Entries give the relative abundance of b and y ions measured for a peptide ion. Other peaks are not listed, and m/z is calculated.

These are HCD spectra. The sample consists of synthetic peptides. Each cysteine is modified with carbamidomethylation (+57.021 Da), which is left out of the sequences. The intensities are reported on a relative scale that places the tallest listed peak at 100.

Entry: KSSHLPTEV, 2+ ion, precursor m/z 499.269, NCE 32
118.086 26 y1
216.134 5 b2
247.129 9 y2
277.158 6 b5²⁺
303.166 2 b3
325.685 9 b6²⁺
348.177 10 y3
376.208 18 b7²⁺
440.225 31 b4
440.730 30 b8²⁺
445.229 59 y4
553.309 100 b5
558.313 9 y5
650.362 5 b6
695.372 2 y6
751.410 16 b7
869.436 4 y8
880.452 19 b8

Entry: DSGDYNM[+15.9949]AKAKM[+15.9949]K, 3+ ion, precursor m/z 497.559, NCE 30
147.113 3 y1
203.066 29 b2
260.088 5 b3
294.148 6 y2
375.115 4 b4
420.228 6 y7²⁺
422.243 2 y3
477.249 16 y8²⁺
493.280 6 y4
558.781 38 y9²⁺
616.294 29 y10²⁺
644.805 100 y11²⁺
688.321 8 y12²⁺
692.412 4 y6

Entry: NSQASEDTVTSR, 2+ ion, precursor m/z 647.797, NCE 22
175.119 4 y1
202.082 18 b2
262.151 12 y2
330.141 46 b3
363.199 36 y3
401.178 59 b4
462.267 10 y4
488.210 10 b5
547.260 56 y10²⁺
563.315 14 y5
590.776 26 y11²⁺
617.253 6 b6
678.342 31 y6
732.279 5 b7
807.384 29 y7
833.327 3 b8
894.416 100 y8
932.396 6 b9
965.453 95 y9
1033.443 2 b10
1093.512 17 y10

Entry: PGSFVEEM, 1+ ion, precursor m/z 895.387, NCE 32
150.058 9 y1
155.081 13 b2
242.114 57 b3
279.101 6 y2
389.182 100 b4
408.144 3 y3
488.250 40 b5
617.293 29 b6
746.336 18 b7

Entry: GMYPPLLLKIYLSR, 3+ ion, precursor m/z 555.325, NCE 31
175.119 2 y1
189.069 8 b2
352.133 2 b3
375.235 2 y3
503.326 2 y8²⁺
538.298 7 y4
559.868 2 y9²⁺
608.395 33 y10²⁺
651.382 7 y5
656.921 100 y11²⁺
738.453 19 y12²⁺
779.477 6 y6
892.561 5 y7
1005.646 4 y8
1118.730 2 y9
1215.782 9 y10

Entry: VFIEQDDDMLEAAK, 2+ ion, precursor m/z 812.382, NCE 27
147.113 7 y1
218.150 7 y2
247.144 100 b2
289.187 16 y3
360.228 18 b3
418.230 15 y4
489.271 9 b4
531.314 10 y5
568.250 10 y10²⁺
617.329 3 b5
632.772 4 y11²⁺
662.354 9 y6
689.314 12 y12²⁺
732.356 2 b6
762.848 9 y13²⁺
777.381 9 y7
892.408 15 y8
962.410 2 b8
1007.435 48 y9
1093.451 2 b9
1135.494 48 y10
1264.536 82 y11
1377.620 44 y12
1524.689 3 y13

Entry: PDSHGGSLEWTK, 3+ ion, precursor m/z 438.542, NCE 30
147.113 98 y1
213.087 15 b2
219.093 91 b4²⁺
247.603 43 b5²⁺
248.160 76 y2
276.114 24 b6²⁺
282.145 5 y4²⁺
300.119 6 b3
319.630 30 b7²⁺
338.687 5 y5²⁺
376.172 13 b8²⁺
434.240 64 y3
437.178 17 b4
440.693 31 b9²⁺
507.754 73 y9²⁺
533.733 13 b10²⁺
551.270 24 y10²⁺
563.282 66 y4
608.783 100 y11²⁺
638.253 38 b7
676.366 34 y5
751.337 27 b8
763.398 30 y6
820.420 29 y7
877.441 66 y8
880.380 64 b9

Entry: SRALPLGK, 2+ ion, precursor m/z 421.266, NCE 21
147.113 42 y1
204.134 71 y2
244.140 4 b2
263.161 15 b5²⁺
317.218 8 y3
348.214 8 b7²⁺
414.271 27 y4
428.262 42 b4
525.314 5 b5
598.392 8 y6
638.398 100 b6
695.420 72 b7

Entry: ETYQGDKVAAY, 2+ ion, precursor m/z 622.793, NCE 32
182.081 100 y1
231.098 16 b2
253.118 39 y2
324.155 2 y3
423.224 1 y4
426.217 2 y8²⁺
507.748 1 y9²⁺
522.219 2 b4
551.319 3 y5
666.346 2 y6
694.268 2 b6
723.367 16 y7
822.363 2 b7
851.426 4 y8
921.431 4 b8
992.468 5 b9
1014.489 4 y9
1063.505 2 b10

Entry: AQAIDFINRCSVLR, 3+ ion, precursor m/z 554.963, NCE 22
200.103 30 b2
271.140 10 b3
384.224 2 b4
452.743 1 y7²⁺
509.285 2 y8²⁺
582.819 6 y9²⁺
640.332 20 y10²⁺
696.874 25 y11²⁺
732.393 100 y12²⁺

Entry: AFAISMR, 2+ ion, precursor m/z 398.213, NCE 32
175.119 16 y1
219.113 42 b2
290.150 9 b3
306.159 4 y2
393.191 33 y3
506.276 37 y4
577.313 100 y5
724.381 4 y6

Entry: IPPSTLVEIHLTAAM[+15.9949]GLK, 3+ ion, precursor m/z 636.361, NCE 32
147.113 25 y1
211.144 56 b2
260.197 9 y2
317.218 15 y3
464.254 3 y4
479.263 24 y9²⁺
496.277 4 b5
535.291 10 y5
535.805 13 y10²⁺
544.311 15 b10²⁺
600.326 9 y11²⁺
606.328 18 y6
649.860 10 y12²⁺
706.403 10 y13²⁺
707.376 53 y7
722.414 3 b14²⁺
756.926 12 y14²⁺
800.442 19 y15²⁺
820.460 56 y8
837.472 31 b8
848.969 100 y16²⁺
957.519 35 y9
1070.603 9 y10
1199.645 16 y11
1298.714 7 y12

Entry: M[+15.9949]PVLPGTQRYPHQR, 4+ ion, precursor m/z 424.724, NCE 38
175.119 100 y1
234.122 3 y5³⁺
245.095 8 b2
303.178 31 y2
344.164 12 b3
362.525 4 y8³⁺
381.532 7 y9³⁺
413.883 26 y10³⁺
428.730 8 y6²⁺
440.236 25 y3
457.248 5 b4
492.760 23 y7²⁺
537.289 40 y4
543.284 28 y8²⁺
571.794 85 y9²⁺
580.300 17 b10²⁺
611.322 12 b6
620.321 86 y10²⁺
676.863 17 y11²⁺
700.353 33 y5
726.397 7 y12²⁺
840.428 4 b8

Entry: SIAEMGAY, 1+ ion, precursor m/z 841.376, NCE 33
182.081 46 y1
201.123 90 b2
253.118 33 y2
272.160 100 b3
310.140 19 y3
401.203 90 b4
441.180 36 y4
570.223 4 y5
589.265 8 b6